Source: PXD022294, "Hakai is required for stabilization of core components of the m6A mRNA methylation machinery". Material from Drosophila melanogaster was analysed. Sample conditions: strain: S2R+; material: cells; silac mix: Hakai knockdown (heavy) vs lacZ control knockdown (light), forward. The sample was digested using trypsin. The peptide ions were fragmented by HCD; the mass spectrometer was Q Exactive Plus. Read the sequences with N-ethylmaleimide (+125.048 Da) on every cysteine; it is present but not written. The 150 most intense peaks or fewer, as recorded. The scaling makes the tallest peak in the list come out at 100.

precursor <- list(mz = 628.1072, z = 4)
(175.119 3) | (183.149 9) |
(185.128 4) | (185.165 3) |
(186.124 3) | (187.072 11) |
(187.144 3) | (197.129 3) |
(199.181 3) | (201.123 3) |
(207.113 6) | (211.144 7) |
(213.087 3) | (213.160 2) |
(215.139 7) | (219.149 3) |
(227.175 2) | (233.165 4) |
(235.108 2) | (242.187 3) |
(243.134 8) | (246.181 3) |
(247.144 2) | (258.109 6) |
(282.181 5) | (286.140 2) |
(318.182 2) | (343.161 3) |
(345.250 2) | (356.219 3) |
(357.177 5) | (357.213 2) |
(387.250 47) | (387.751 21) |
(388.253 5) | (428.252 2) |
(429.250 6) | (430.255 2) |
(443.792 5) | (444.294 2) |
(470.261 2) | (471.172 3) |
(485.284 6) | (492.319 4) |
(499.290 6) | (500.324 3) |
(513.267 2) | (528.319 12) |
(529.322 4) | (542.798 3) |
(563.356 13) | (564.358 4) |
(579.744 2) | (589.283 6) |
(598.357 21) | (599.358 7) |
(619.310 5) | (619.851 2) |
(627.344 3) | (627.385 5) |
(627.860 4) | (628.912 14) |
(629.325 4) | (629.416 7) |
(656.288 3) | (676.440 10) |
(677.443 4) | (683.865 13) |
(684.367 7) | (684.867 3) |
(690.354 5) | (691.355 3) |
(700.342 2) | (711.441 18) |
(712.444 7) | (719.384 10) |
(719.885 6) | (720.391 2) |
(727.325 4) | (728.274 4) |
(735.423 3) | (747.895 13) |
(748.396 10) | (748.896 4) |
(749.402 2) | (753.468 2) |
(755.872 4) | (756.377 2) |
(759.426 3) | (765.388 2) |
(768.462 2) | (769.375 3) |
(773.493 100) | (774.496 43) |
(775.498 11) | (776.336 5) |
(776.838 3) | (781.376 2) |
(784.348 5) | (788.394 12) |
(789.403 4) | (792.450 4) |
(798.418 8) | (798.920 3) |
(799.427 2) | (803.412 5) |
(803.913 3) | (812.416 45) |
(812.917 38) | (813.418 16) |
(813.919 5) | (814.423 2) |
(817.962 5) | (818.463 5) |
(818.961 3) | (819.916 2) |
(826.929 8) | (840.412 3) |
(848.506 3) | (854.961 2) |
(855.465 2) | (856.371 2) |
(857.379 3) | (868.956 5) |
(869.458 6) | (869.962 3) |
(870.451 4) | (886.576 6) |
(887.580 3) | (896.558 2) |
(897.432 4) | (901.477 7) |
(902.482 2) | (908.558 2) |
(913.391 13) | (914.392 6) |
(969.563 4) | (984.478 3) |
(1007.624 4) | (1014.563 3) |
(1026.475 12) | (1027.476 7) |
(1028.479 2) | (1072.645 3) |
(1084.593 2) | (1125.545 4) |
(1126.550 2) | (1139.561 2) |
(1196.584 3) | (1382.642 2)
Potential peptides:
1. IKDAAVIGKPDEEAGELPLAFVVK (confidence 99%)
Modifications: none | Calculated mass: 2508.3839 Da | Bonds covered: 18 of 23 | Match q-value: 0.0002 | Protein match: Luciferin 4-monooxygenase (Dmel\CG6178, Q9VCC6) | Residues: 462-485 | Organism: Drosophila melanogaster | Precursor neutral mass: 2508.400 Da | Residues the ladder does not order: I1-K2, P10-E13, V23-K24
Matched peaks:
| m/z | ion |
|---|---|
| 183.149 | int(LP-CO) |
| 185.128 | int(LA) |
| 185.165 | int(VI-CO) |
| 186.124 | int(GK) |
| 187.072 | int(DA) |
| 211.144 | int(LP) |
| 213.087 | int(PD) |
| 213.160 | int(VI) |
| 215.139 | int(EL-CO) |
| 219.149 | int(FV-CO) |
| 242.187 | b2 |
| 243.134 | int(EL) |
| 246.181 | y2 |
| 247.144 | int(FV) |
| 258.109 | int(DAA) |
| 282.181 | y5 2+ |
| 318.182 | int(AFV) |
| 345.250 | y3 |
| 357.177 | int(DAAV) |
| 357.213 | b3 |
| 387.250 | y7 2+ |
| 387.751 | y7 2+ M+1 |
| 388.253 | y7 2+ M+2 |
| 428.252 | b4 |
| 429.250 | int(PLAF) |
| 430.255 | int(PLAF) M+1 |
| 443.792 | y8 2+ |
| 444.294 | y8 2+ M+1 |
| 471.172 | int(PDEE) |
| 492.319 | y4 |
| 499.290 | b5 |
| 528.319 | int(PLAFV) |
| 529.322 | int(PLAFV) M+1 |
| 563.356 | y5 |
| 564.358 | y5 M+1 |
| 598.357 | b6 |
| 599.358 | b6 M+1 |
| 627.385 | int(PLAFVV) |
| 676.440 | y6 |
| 677.443 | y6 M+1 |
| 683.865 | b13 2+ |
| 684.367 | b13 2+ M+1 |
| 684.867 | b13 2+ M+2 |
| 711.441 | b7 |
| 712.444 | b7 M+1 |
| 719.384 | b14 2+ |
| 719.885 | b14 2+ M+1 |
| 720.391 | b14 2+ M+2 |
| 747.895 | b15 2+ |
| 748.396 | b15 2+ M+1 |
| 748.896 | b15 2+ M+2 |
| 749.402 | b15 2+ M+3 |
| 768.462 | b8 |
| 773.493 | y7 |
| 774.496 | y7 M+1 |
| 775.498 | y7 M+2 |
| 798.418 | y15-H2O 2+ |
| 798.920 | y15-H2O 2+ M+1 |
| 799.427 | y15-H2O 2+ M+2 |
| 803.412 | b16-H2O 2+ |
| 803.913 | b16-H2O 2+ M+1 |
| 812.416 | b16 2+ |
| 812.917 | b16 2+ M+1 |
| 813.418 | b16 2+ M+2 |
| 813.919 | b16 2+ M+3 |
| 868.956 | b17 2+ |
| 869.458 | b17 2+ M+1 |
| 869.962 | b17 2+ M+2 |
| 886.576 | y8 |
| 887.580 | y8 M+1 |
| 896.558 | b9 |
| 1072.645 | y10 |